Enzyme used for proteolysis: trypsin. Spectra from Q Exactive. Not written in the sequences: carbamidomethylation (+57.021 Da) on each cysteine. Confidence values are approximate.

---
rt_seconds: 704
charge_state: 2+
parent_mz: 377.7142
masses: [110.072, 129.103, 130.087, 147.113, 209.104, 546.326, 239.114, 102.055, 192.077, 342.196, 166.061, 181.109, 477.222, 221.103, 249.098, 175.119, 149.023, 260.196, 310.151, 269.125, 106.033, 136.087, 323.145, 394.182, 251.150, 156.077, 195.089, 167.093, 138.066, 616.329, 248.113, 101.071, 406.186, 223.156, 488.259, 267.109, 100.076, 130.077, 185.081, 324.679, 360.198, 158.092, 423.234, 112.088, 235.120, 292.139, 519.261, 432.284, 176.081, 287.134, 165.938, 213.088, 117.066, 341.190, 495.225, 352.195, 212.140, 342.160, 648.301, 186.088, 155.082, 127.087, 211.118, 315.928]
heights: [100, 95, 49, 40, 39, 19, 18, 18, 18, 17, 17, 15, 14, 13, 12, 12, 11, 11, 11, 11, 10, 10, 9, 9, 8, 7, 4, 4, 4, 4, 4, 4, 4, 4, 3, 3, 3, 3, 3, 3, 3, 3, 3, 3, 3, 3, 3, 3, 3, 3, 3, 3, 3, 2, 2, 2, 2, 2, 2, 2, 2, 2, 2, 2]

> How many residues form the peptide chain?
7 residues long.

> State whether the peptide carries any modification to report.
No modification to report.

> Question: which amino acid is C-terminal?
Lysine (K).

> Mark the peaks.
110.072 Imm-H
129.103 y1-H2O
130.087 y1-NH3
147.113 y1
158.092 internal NA-CO
181.109 a2
186.088 internal NA
209.104 b2
239.114 b5-H2O++
260.196 y2
269.125 internal NAT-H2O
287.134 internal NAT
323.145 b3
342.196 y6++
394.182 b4
432.284 y4
477.222 b5-H2O
495.225 b5
546.326 y5

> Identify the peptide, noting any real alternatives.
AHNATIK, 99%

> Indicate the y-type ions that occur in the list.
y1, y2, y4, y5 and y6.

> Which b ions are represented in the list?
b2, b3, b4 and b5.